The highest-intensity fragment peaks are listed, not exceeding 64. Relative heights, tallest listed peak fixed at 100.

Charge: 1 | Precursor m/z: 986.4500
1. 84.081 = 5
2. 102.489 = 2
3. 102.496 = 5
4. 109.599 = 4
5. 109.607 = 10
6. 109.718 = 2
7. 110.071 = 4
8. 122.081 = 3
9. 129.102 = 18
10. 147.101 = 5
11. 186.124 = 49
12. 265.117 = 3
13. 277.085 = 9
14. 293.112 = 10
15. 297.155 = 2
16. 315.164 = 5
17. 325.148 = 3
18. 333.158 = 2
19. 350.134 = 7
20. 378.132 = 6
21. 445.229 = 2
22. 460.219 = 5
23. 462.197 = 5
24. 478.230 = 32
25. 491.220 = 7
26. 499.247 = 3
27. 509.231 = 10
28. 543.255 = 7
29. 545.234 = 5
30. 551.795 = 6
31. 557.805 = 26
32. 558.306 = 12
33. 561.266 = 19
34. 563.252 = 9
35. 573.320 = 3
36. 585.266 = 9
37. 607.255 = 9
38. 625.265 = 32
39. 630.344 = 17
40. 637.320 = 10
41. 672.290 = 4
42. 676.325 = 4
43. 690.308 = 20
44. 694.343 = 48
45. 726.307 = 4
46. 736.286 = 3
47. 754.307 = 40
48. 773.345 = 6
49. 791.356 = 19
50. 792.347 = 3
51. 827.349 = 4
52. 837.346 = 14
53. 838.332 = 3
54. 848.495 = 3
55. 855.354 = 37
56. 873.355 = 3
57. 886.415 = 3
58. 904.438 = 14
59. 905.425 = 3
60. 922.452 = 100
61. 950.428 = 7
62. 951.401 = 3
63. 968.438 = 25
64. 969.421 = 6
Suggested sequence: YEGKM(ox)ETL, secure
Modifications: oxidation on M5
Explained intensity: 74%
Bond coverage: 6 of 7
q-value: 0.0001
Protein match: E3 ubiquitin-protein ligase CBL (CBL, P22681)
Residues: 102-109
Ions assigned:
509.231: y4
637.320: y5
694.343: y6
293.112: b2
350.134: b3
478.230: b4
625.265: b5
754.307: b6
855.354: b7
445.229: y4-CH4SO
491.220: y4-H2O
573.320: y5-CH4SO
630.344: y6-CH4SO
460.219: b4-H2O
561.266: b5-CH4SO
607.255: b5-H2O
690.308: b6-CH4SO
791.356: b7-CH4SO
837.346: b7-H2O
838.332: b7-NH3
265.117: a2
726.307: a6
922.452: prec-CH4SO
968.438: prec-H2O
969.421: prec-NH3
186.124: int. GK
277.085: int. M(ox)E
297.155: int. EGK-H2O
315.164: int. EGK
333.158: int. GKM(ox)
378.132: int. M(ox)ET
84.081: imm(K-NH3)

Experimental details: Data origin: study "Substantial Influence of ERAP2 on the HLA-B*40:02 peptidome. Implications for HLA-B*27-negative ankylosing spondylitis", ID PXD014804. In terms of species, the sample is from Homo sapiens. Sample details: strain: HMy2.C1R transfected with HLA-B*40:02; material: B lymphoblastoid cells; extract: HLA class I-bound peptides (W6/32 immunoaffinity, acid elution). A protease was not used on the sample before the peptides were measured. Fragmentation by HCD; spectra measured on Q Exactive.